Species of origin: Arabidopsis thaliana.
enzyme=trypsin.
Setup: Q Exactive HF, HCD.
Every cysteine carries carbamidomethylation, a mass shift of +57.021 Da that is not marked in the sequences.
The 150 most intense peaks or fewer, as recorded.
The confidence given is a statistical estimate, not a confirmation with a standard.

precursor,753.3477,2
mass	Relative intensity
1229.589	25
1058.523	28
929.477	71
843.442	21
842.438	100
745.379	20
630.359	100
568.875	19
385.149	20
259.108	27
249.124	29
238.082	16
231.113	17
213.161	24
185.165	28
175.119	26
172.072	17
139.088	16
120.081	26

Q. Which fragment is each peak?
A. 175.12 is y1 +R; 630.36 is y6; 745.38 is y7 +D; 842.44 is y8 +P; 929.48 is y9 +S; 1058.52 is y10 +E; 1229.59 is y12 +GN; 259.11 is b2-H2O; 249.12 is a2; 172.07 is internal-GN; 120.08 is immonium F; 843.44 is y8 13C

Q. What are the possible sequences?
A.
- EFGNESPDLGLGDR, probability 99%

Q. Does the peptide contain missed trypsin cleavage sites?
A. Count: 0.

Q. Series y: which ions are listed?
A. y1, y6, y7, y8, y9, y10 and y12.